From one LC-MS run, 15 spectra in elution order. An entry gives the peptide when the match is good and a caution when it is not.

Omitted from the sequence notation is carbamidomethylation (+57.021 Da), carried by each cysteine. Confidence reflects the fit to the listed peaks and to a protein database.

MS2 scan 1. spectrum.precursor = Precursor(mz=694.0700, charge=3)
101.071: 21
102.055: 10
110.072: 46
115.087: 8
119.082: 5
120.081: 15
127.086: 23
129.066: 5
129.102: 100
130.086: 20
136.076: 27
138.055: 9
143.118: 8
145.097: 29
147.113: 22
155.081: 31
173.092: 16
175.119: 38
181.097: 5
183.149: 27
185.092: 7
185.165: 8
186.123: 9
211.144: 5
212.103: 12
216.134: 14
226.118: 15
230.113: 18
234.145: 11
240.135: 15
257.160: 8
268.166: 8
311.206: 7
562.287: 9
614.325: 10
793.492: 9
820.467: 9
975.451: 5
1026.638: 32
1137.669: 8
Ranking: {"TAGPIASAQKQPAGKVQIVSK selected as M+1": 0.90}
Molecular formula: C91H159N27O28 | Backbone bonds with an ion: 5 of 20 | Protein match: Microtubule-associated protein 4 (MAP4, P27816) | Protein's organism: Homo sapiens | Observed mass: 2079.188 Da (M+1 peak) | Order taken from the database: T1-A2, P4-Q11, P12-V19
Identified fragments: {"y1": 147.113, "y2": 234.145, "y10": 1026.638, "b2": 173.092, "b3": 230.113, "y1-H2O": 129.102, "y1-NH3": 130.086, "y2-H2O": 216.134, "y11-NH3": 1137.669, "b2-H2O": 155.081, "b3-H2O": 212.103, "a2": 145.097, "AGP internal": 226.118, "AGK internal": 257.160, "GPI internal": 268.166, "Imm-Q": 101.071}

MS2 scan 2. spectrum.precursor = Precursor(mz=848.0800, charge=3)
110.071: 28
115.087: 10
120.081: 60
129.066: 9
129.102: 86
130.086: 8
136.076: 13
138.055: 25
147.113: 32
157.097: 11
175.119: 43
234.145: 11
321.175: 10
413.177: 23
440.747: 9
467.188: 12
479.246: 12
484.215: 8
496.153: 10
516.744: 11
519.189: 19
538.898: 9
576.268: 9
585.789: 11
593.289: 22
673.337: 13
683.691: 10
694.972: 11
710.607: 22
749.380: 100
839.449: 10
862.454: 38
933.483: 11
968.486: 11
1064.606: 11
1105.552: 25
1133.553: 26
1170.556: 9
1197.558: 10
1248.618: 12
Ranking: {"KVSRM[Oxidation]EDTSFPSGGNAIGVNSASSK": 0.90}
Molecular formula: C104H172N32O40S | Precursor error: +2.1 ppm | Backbone bonds with an ion: 9 of 24 | Protein match: Protein enabled homolog (ENAH, Q8N8S7) | Protein's organism: Homo sapiens | Observed mass: 2541.218 Da | Order taken from the database: K1-F10, S12-A16, G18-V19, S21-A22
Identified fragments: {"y1": 147.113, "y2": 234.145, "y3": 321.175, "y5": 479.246, "y6": 593.289, "y8": 749.380, "y9": 862.454, "y14": 1248.618, "y15++": 673.337, "b10": 1197.558, "y1-H2O": 129.102, "y1-NH3": 130.086, "y6-NH3": 576.268, "b9-H2O++": 516.744, "b10-CH4SO": 1133.553, "GV internal": 157.097, "PSGGN internal": 413.177, "PSGGNA internal": 484.215, "Imm-F": 120.081}

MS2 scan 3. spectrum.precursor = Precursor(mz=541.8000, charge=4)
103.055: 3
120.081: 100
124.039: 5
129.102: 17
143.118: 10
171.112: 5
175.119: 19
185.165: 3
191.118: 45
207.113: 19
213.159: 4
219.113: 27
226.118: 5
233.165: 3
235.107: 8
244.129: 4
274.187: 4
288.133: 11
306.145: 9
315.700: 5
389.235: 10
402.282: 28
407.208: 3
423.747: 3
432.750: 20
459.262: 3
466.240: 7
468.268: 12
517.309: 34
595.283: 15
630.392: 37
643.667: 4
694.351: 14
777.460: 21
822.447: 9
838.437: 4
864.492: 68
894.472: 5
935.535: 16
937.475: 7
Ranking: {"[Carbamyl]-EQIKALNNKFASFIDKVR": 0.90}
Molecular formula: C97H158N28O28 | Precursor error: -4.2 ppm | Backbone bonds with an ion: 8 of 17 | Observed mass: 2163.171 Da | Order taken from the database: E1-F10
Identified fragments: {"y1": 175.119, "y2": 274.187, "y3": 402.282, "y4": 517.309, "y5": 630.392, "y5++": 315.700, "y6": 777.460, "y6++": 389.235, "y7": 864.492, "y7++": 432.750, "y8": 935.535, "y8++": 468.268, "y7-H2O++": 423.747, "y8-H2O++": 459.262, "b7-H2O": 822.447, "b8-NH3": 937.475, "FA-CO internal": 191.118, "SF-CO internal": 207.113, "FA internal": 219.113, "SF internal": 235.107, "DK internal": 244.129, "FAS-H2O internal": 288.133, "FAS internal": 306.145, "Imm-F": 120.081}

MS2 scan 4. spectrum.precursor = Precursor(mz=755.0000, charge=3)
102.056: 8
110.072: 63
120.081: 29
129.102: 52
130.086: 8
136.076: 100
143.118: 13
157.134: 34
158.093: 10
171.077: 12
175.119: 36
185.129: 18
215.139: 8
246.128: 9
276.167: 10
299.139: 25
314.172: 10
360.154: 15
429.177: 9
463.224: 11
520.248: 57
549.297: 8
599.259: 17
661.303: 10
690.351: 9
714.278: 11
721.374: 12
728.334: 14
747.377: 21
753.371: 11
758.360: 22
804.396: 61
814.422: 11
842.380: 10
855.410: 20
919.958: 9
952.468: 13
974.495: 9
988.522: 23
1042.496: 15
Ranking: {"Q[Deamidated]FTSSSSMKGSCGIGGGIGGGSSR": 0.45, "QFTSSSSMKGSCGIGGGIGGGSSR selected as M+1": 0.45}
Either deamidation, or the instrument picked a heavier isotope.
Observed mass: 2261.978 Da
Identified fragments (top candidate): {"y1": 175.119, "y5": 463.224, "y6": 520.248, "y8": 690.351, "y9": 747.377, "y10": 804.396, "y12": 974.495, "y1-NH3": 158.093, "b3-H2O": 360.154, "a1": 102.056, "Imm-F": 120.081}

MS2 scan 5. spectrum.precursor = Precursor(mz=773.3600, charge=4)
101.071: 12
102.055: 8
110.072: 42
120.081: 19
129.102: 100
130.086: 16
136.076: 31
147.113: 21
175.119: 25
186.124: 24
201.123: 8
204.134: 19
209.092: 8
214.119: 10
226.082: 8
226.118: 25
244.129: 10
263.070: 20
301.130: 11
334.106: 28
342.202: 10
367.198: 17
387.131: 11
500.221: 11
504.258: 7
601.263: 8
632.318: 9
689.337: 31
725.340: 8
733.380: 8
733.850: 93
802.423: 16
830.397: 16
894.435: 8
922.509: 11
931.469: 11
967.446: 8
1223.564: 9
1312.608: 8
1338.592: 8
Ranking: {"DKNQDLCQQEAVKGYPTFHYYHYGK selected as M+1": 0.80}
Observed mass: 3089.411 Da (M+1 peak)
Identified fragments: {"y1": 147.113, "y2": 204.134, "y3": 367.198, "y4": 504.258, "y6": 830.397, "y7": 967.446, "y10": 1312.608, "b2": 244.129, "b5": 601.263, "b5++": 301.130, "y1-H2O": 129.102, "y1-NH3": 130.086, "y2-H2O": 186.124, "b2-H2O": 226.118, "Imm-Q": 101.071, "Imm-E": 102.055, "Imm-H": 110.072, "Imm-F": 120.081, "Imm-Y": 136.076}

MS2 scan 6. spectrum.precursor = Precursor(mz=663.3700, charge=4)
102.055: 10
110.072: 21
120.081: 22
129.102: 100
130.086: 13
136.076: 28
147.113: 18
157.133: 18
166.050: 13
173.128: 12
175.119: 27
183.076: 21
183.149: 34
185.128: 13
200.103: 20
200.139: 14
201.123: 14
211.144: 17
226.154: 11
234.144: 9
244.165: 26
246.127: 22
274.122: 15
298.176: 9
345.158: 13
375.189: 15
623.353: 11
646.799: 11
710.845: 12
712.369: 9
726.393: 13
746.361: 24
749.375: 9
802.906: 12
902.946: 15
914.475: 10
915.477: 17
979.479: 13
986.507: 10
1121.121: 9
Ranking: {"AQPLSLEELLAKKKAEEEAEAKPK": 0.60}
Observed mass: 2649.451 Da
Identified fragments: {"y1": 147.113, "y2": 244.165, "y20++": 1121.121, "b2": 200.103, "y1-H2O": 129.102, "y1-NH3": 130.086, "y2-H2O": 226.154, "b2-NH3": 183.076, "Imm-E": 102.055}

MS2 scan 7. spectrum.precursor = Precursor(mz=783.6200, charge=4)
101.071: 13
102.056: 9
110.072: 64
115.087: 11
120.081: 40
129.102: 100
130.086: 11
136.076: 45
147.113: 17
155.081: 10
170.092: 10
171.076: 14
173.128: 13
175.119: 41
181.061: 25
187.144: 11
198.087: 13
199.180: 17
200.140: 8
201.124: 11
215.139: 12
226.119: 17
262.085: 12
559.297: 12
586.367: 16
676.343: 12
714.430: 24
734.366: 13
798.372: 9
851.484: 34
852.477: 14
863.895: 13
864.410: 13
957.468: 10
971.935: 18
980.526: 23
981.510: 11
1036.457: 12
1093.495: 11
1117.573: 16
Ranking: {"NM[Oxidation]KDAKDKLESEMEDAYHEHQANLLR": 0.90}
Molecular formula: C130H207N39O47S2 | Precursor error: +1.9 ppm | Backbone bonds with an ion: 12 of 25 | Protein match: Splicing factor, proline- and glutamine-rich (SFPQ, P23246) | Protein's organism: Homo sapiens | Observed mass: 3130.451 Da | Order taken from the database: N1-M2, K3-L9, S11-E12, E14-D15, A16-Y17, A22-L25
Identified fragments: {"y1": 175.119, "y5": 586.367, "y6": 714.430, "y7": 851.484, "y8": 980.526, "y9": 1117.573, "y9++": 559.297, "y11++": 676.343, "y13++": 798.372, "y14++": 863.895, "y16++": 971.935, "y17++": 1036.457, "y24+++": 957.468, "b2": 262.085, "b2-CH4SO": 198.087, "AK internal": 200.140, "Imm-Q": 101.071, "Imm-E": 102.056, "Imm-H": 110.072, "Imm-Y": 136.076}

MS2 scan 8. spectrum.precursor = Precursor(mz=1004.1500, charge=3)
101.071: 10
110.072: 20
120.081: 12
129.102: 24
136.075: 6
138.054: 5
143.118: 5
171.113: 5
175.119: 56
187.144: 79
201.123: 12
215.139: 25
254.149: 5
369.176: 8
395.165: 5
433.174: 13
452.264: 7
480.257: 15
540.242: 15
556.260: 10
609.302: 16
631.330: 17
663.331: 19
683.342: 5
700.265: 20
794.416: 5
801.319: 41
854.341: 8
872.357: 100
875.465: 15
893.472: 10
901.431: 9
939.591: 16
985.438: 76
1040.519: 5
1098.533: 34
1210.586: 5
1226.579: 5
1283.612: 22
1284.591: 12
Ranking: {"TLAGHEGKVM[Oxidation]GLDISSDGQLIATCSYDR": 0.99}
Molecular formula: C125H204N36O46S2 | Precursor error: +3.6 ppm | Backbone bonds with an ion: 15 of 27 | Protein match: U4/U6 small nuclear ribonucleoprotein Prp4 (PRPF4, O43172) | Protein's organism: Homo sapiens | Observed mass: 3009.428 Da | Order taken from the database: T1-L2, A3-H5, G7-K8, V9-M10, G11-D13, I14-D17, S25-D27
Identified fragments: {"y1": 175.119, "y4": 540.242, "y5": 700.265, "y6": 801.319, "y7": 872.357, "y8": 985.438, "y9": 1098.533, "y10": 1226.579, "y11": 1283.612, "b2": 215.139, "b5": 480.257, "b6": 609.302, "b8": 794.416, "b10": 1040.519, "b13++": 663.331, "y7-H2O": 854.341, "b9-H2O": 875.465, "a2": 187.144, "a5": 452.264, "GL-CO internal": 143.118, "GL internal": 171.113, "IS internal": 201.123, "AGHE internal": 395.165, "M[Oxidation]GLD internal": 433.174, "Imm-Q": 101.071, "Imm-H": 110.072, "Imm-Y": 136.075}

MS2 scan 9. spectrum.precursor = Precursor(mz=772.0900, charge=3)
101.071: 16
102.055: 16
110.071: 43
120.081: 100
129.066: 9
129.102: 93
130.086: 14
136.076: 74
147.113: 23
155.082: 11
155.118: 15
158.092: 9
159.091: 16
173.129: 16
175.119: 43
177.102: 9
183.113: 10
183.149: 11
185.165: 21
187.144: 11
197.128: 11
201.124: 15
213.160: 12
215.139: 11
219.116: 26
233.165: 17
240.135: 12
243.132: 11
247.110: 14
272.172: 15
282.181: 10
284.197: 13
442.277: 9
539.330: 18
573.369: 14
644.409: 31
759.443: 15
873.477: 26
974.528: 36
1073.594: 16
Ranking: {"M[Oxidation]VINHLEKLFVTNDAATILR": 0.90}
Molecular formula: C103H172N28O30S | Precursor error: -1.4 ppm | Backbone bonds with an ion: 8 of 19 | Protein match: T-complex protein 1 subunit theta (CCT8, P50990) | Protein's organism: Homo sapiens | Observed mass: 2313.248 Da | Order taken from the database: M1-V2, I3-F10, A16-L19
Identified fragments: {"y1": 175.119, "y5": 573.369, "y6": 644.409, "y7": 759.443, "y8": 873.477, "y9": 974.528, "y10": 1073.594, "b2": 247.110, "y1-NH3": 158.092, "b2-CH4SO": 183.113, "a2": 219.116, "VT-CO internal": 173.129, "VI-CO internal": 185.165, "TI-CO internal": 187.144, "TI-H2O internal": 197.128, "VT internal": 201.124, "VI internal": 213.160, "TI internal": 215.139, "LE internal": 243.132, "Imm-E": 102.055, "Imm-H": 110.071, "Imm-F": 120.081}

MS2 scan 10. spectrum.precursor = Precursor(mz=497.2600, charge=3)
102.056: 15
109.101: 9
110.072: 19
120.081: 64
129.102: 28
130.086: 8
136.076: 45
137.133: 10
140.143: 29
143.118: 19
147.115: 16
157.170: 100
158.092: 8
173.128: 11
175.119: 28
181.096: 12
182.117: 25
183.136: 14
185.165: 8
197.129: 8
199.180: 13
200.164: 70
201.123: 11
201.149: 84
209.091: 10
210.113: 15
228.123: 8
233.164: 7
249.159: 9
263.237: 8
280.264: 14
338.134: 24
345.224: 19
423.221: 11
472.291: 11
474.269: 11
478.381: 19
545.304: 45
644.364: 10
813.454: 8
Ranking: {"EPELFQTVAEGLR selected as M+1": 0.85}
Molecular formula: C66H105N17O22 | Backbone bonds with an ion: 5 of 12 | Protein match: EH domain-containing protein 1 (EHD1, Q9H4M9) | Protein's organism: Homo sapiens | Observed mass: 1488.758 Da (M+1 peak) | Order taken from the database: E1-T7, G11-L12
Identified fragments: {"y1": 175.119, "y3": 345.224, "y4": 474.269, "y5": 545.304, "y6": 644.364, "y1-NH3": 158.092, "b2-H2O": 209.091, "b3-H2O": 338.134, "a1": 102.056, "Imm-F": 120.081}

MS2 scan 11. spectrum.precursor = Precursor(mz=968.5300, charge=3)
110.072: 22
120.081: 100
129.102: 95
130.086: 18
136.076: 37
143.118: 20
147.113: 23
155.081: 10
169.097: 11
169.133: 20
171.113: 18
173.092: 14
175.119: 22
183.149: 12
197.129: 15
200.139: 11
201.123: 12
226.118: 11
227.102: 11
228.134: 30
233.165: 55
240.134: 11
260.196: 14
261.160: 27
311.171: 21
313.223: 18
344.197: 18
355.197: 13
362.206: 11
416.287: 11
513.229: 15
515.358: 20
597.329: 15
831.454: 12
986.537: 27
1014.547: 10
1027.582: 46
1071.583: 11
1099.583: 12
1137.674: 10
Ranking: {"LFTAESLIGLKN[Deamidated]PEKSFPVNSDVGVLK": 0.85}
Molecular formula: C133H215N31O41 | Precursor error: -0.3 ppm | Backbone bonds with an ion: 10 of 26 | Protein match: Coatomer subunit delta (ARCN1, P48444) | Protein's organism: Homo sapiens | Observed mass: 2902.568 Da | Order taken from the database: L1-F2, A4-L7, I8-G9, L10-F17, P18-V19, N20-D22, G24-V25
Identified fragments: {"y1": 147.113, "y2": 260.196, "y4": 416.287, "y5": 515.358, "y8": 831.454, "y10": 1027.582, "y18++": 986.537, "y20++": 1071.583, "b2": 261.160, "b3": 362.206, "y1-H2O": 129.102, "y1-NH3": 130.086, "b3-H2O": 344.197, "a2": 233.165, "IG-CO internal": 143.118, "TA-H2O internal": 155.081, "PV-CO internal": 169.133, "IG internal": 171.113, "TA internal": 173.092, "PV internal": 197.129, "SL internal": 201.123, "PE internal": 227.102, "PVN internal": 311.171, "PEK internal": 355.197, "PVNSD internal": 513.229, "Imm-F": 120.081}

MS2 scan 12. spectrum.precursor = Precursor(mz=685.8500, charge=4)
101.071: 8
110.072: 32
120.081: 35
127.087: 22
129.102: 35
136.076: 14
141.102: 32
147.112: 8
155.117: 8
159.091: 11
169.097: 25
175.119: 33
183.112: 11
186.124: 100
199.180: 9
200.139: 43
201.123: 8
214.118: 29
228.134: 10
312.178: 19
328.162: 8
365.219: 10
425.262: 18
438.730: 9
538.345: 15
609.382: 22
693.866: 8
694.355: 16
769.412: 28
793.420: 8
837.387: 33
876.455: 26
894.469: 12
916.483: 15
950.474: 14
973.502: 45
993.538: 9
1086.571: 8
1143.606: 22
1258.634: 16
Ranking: {"NVNIQN[Deamidated]FHISWKDGLGFCALIHR": 0.55, "NVNIQ[Deamidated]NFHISWKDGLGFCALIHR": 0.40}
Localization is not certain.
Protein match: Alpha-actinin-1 (ACTN1, P12814) | Protein's organism: Homo sapiens | Observed mass: 2739.371 Da
Identified fragments (top candidate): {"y1": 175.119, "y2": 312.178, "y3": 425.262, "y4": 538.345, "y5": 609.382, "y6": 769.412, "y7": 916.483, "y8": 973.502, "y10": 1143.606, "y11": 1258.634, "y12++": 693.866, "b2": 214.118, "b3": 328.162, "a2": 186.124, "IS-H2O internal": 183.112, "NI-CO internal": 200.139, "IS internal": 201.123, "NI internal": 228.134, "Imm-Q": 101.071, "Imm-H": 110.072, "Imm-F": 120.081, "Imm-W": 159.091}

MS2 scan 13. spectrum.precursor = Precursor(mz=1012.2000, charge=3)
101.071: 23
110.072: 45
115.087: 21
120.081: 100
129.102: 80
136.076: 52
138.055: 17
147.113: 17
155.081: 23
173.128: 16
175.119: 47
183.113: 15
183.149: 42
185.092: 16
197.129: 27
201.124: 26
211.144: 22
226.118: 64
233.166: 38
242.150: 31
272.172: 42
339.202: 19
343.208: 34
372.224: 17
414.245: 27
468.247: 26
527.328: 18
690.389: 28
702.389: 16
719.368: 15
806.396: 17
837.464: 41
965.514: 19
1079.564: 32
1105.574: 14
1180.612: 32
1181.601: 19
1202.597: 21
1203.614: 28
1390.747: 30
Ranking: {"LFPQ[Deamidated]LEGKVESVTAGSPLTNQFYLAAPR": 0.75, "LFPQLEGKVESVTAGSPLTNQFYLAAPR selected as M+1": 0.15}
Either deamidation, or the instrument picked a heavier isotope.
Protein match: All-trans-retinol 13,14-reductase (RETSAT, Q6NUM9) | Protein's organism: Homo sapiens | Observed mass: 3033.578 Da
Identified fragments (top candidate): {"y1": 175.119, "y2": 272.172, "y3": 343.208, "y4": 414.245, "y5": 527.328, "y6": 690.389, "y7": 837.464, "y8": 965.514, "y9": 1079.564, "y10": 1180.612, "y12": 1390.747, "a2": 233.166, "VT-CO internal": 173.128, "VT-H2O internal": 183.113, "PL-CO internal": 183.149, "SP internal": 185.092, "VT internal": 201.124, "PL internal": 211.144, "Imm-Q": 101.071, "Imm-F": 120.081, "Imm-Y": 136.076}

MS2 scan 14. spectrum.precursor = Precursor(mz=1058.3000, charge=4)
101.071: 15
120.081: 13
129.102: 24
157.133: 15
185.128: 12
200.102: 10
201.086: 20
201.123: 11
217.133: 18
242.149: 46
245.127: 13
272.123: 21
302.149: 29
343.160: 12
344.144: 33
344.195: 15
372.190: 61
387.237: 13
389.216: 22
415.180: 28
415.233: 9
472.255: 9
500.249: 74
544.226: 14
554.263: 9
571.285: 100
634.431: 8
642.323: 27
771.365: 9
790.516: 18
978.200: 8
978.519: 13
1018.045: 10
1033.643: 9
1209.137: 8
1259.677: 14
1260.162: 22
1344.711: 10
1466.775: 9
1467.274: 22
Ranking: {"[Gln->pyro-Glu]-QFLQAAEAIDDIPFGITSNSDVFSKYQLDKDGVVLFKK": 0.90}
Molecular formula: C195H297N45O60 | Precursor error: +3.2 ppm | Backbone bonds with an ion: 11 of 37 | Protein match: Protein disulfide-isomerase (P4HB, P07237) | Protein's organism: Homo sapiens | Observed mass: 4229.171 Da | Order taken from the database: Q1-L3, A8-I12, P13-F14, G15-T17, S18-D29, K30-D31, G32-V33, V34-K38
Identified fragments: {"y5": 634.431, "y7": 790.516, "y9": 1033.643, "y21++": 1209.137, "y24++": 1344.711, "y26++": 1466.775, "b3": 372.190, "b4": 500.249, "b5": 571.285, "b6": 642.323, "b7": 771.365, "y1-H2O": 129.102, "b5-NH3": 554.263, "a3": 344.195, "a4": 472.255, "AI-CO internal": 157.133, "AI internal": 185.128, "QA internal": 200.102, "AE internal": 201.086, "PF-CO internal": 217.133, "LQ internal": 242.149, "PF internal": 245.127, "AAE internal": 272.123, "PFG internal": 302.149, "AAEA internal": 343.160, "IDD internal": 344.144, "FLQ internal": 389.216, "AIDD internal": 415.180, "IPFG internal": 415.233, "Imm-Q": 101.071, "Imm-F": 120.081, "y26++ isotope": 1467.274}

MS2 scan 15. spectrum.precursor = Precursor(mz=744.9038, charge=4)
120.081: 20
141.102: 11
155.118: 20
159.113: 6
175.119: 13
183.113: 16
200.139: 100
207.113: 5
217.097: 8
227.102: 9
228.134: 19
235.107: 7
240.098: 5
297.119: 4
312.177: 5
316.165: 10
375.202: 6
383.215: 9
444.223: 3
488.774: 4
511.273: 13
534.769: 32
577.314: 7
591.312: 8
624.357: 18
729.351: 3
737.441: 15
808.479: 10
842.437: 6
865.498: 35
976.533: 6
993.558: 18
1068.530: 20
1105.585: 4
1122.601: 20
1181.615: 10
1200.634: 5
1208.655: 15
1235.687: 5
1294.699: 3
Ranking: {"NIFSVPEIVRETQDLIEQGALLQAHR": 0.99}
Molecular formula: C131H214N38O41 | Precursor error: +1.1 ppm | Backbone bonds with an ion: 14 of 25 | Protein match: Exocyst complex component 3 (EXOC3, O60645) | Protein's organism: Homo sapiens | Observed mass: 2975.586 Da | Order taken from the database: N1-I2, S4-V5, P6-L15
Identified fragments: {"y1": 175.119, "y2": 312.177, "y3": 383.215, "y4": 511.273, "y5": 624.357, "y6": 737.441, "y7": 808.479, "y8": 865.498, "y9": 993.558, "y10": 1122.601, "y11": 1235.687, "y21++": 1208.655, "b2": 228.134, "b3": 375.202, "y9-NH3": 976.533, "y9-NH3++": 488.774, "b4-H2O": 444.223, "a2": 200.139, "FS-CO internal": 207.113, "FS-H2O internal": 217.097, "PE internal": 227.102, "FS internal": 235.107, "Imm-F": 120.081}

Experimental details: Material from Homo sapiens was analysed. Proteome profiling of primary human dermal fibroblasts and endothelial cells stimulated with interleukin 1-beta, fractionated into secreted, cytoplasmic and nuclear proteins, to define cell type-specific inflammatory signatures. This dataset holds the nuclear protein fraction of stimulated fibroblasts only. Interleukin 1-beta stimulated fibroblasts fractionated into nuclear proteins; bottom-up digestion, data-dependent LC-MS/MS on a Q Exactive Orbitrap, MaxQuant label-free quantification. Proteolysis was carried out with trypsin. Fragment ions were generated by HCD.